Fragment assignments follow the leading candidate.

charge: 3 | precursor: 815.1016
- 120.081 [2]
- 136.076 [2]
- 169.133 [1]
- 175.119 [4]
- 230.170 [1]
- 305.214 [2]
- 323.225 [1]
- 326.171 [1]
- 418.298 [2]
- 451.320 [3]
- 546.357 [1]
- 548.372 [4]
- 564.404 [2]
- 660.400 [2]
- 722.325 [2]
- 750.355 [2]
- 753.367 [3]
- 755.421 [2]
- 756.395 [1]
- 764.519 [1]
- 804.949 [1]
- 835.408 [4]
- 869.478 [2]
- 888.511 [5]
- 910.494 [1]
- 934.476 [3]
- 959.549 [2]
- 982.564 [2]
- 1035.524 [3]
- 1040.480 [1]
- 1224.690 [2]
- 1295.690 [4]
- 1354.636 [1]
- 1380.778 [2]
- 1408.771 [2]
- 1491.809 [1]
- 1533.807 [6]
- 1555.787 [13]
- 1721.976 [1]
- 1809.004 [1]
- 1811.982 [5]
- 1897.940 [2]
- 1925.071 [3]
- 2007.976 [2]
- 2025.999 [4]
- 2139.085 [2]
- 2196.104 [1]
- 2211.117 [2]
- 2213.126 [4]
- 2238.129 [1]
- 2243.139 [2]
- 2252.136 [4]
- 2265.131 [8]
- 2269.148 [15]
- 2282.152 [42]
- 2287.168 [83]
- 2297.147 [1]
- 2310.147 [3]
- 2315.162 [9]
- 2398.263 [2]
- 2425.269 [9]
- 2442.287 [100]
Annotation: 175.119: y1 +R | 722.325: y6 | 835.408: y7 +L | 934.476: y8 +V | 1035.524: y9 +T | 1533.807: y14 | 1897.940: y17 +NLD(+21.98) | 2025.999: y18 +Q | 418.298: b1 +(+304.21)-L | 546.357: b2 +Q | 660.400: b3 +N | 910.494: b5 +LD(+21.98) | 1295.690: b9 | 1408.771: b10 +L | 1721.976: b13 +TVL | 1809.004: b14 +S | 2007.976: y18-H2O | 1491.809: b11-H2O | 2252.136: b18-NH3 | 1380.778: a10 | 305.214: whole tag
First choice: (+304.21)-LQNLDALSNLTVLSMQSNR with a sodium ion in place of a proton (+21.982 Da) (unlocalised) (90%)
Precursor neutral mass: 2442.283 Da

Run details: This one is from Rattus norvegicus. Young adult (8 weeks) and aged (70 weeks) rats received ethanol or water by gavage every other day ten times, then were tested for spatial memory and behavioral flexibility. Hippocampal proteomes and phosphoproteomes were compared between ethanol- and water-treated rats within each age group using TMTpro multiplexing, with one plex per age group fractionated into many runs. The proteins had been digested by trypsin. These spectra were measured on Q Exactive HF.